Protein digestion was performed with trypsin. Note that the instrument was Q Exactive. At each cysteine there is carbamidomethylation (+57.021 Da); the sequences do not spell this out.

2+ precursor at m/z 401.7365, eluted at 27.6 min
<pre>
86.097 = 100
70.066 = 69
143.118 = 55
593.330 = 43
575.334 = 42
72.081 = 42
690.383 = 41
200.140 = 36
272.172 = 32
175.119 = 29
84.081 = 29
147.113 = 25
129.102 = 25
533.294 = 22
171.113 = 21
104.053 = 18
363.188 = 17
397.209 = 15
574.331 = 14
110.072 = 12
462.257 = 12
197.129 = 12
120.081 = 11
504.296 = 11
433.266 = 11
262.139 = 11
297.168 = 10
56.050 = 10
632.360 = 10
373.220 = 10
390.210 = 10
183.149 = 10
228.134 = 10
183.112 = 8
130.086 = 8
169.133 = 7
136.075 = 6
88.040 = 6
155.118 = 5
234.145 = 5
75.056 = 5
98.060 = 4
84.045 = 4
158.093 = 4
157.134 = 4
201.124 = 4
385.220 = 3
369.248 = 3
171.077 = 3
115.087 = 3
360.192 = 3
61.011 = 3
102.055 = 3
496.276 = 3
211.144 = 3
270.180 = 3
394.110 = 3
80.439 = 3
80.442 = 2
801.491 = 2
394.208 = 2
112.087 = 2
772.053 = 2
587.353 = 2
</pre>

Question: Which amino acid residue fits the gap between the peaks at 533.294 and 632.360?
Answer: The gap equals 99.066 and corresponds to valine (V), which has a residue mass of 99.068.

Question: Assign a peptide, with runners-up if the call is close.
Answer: GIVAVTDK (secure, 99%)

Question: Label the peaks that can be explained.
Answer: 147.113: y_1, 262.139: y_2, 363.188: y_3, 462.257: y_4, 533.294: y_5, 632.360: y_6, 171.113: b_2, 270.180: b_3, 129.102: y_1-H2O, 130.086: y_1-NH3, 143.118: a_2, 72.081: imm V, 84.081: imm K-NH3, 86.097: imm L/I, 88.040: imm D

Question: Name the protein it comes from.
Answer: Cell division protein FtsA (ftsA, A0A0B7GTF3, Treponema phagedenis), residues 90 to 97; it is shared, with other genes numbering 1.

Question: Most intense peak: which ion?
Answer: The peak at m/z 86.097 is the ion imm L/I, which here means the immonium ion of leucine or isoleucine.